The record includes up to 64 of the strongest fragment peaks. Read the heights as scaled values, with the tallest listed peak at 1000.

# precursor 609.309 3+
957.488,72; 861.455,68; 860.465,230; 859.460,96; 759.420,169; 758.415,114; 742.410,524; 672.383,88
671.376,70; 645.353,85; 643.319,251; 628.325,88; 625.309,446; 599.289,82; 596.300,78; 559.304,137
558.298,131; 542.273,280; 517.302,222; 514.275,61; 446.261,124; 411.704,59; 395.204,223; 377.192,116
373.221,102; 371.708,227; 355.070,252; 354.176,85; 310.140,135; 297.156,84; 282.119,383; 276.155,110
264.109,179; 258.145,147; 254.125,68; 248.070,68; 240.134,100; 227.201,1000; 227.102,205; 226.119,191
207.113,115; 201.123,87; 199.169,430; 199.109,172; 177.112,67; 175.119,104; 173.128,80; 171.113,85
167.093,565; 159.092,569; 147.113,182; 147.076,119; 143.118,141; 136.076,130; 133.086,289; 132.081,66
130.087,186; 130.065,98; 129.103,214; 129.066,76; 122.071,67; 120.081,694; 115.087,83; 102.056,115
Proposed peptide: [Carbamidomethyl]-HSIFTPETNPQAGLEK
Conf.: possible
Also possible: H[Carbamidomethyl]SIFTPETNPQAGLEK (unlikely)
Assignments (top candidate): 102.056 is immonium E, 120.081 is immonium F, 129.066 is internal AG, 129.103 is y1-18, 130.087 is y1-17, 143.118 is internal GL-28, 147.113 is y1, 167.093 is a1, 171.113 is internal GL, 173.128 is internal SI-28, 199.109 is internal TP, 201.123 is internal SI, 226.119 is internal PQ, 227.102 is internal PE, 254.125 is a2, 258.145 is y2-18, 264.109 is b2-18, 276.155 is y2, 282.119 is b2, 297.156 is internal PQA, 354.176 is internal PQAG, 371.708 is y7^2+, 377.192 is b3-18, 395.204 is b3, 446.261 is y4, 514.275 is a4, 517.302 is y5, 542.273 is b4, 596.300 is internal PQAGLE, 625.309 is b5-18, 628.325 is y6-17, 643.319 is b5, 645.353 is y6, 742.410 is y7

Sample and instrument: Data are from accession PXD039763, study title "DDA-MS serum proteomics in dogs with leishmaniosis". Sampled organism(s): Canis lupus familiaris. The sample: material: serum; extract: SCX elution 100 mM NH4HCO3. Peptides were generated by digestion with trypsin. The instrument in this experiment was Q Exactive.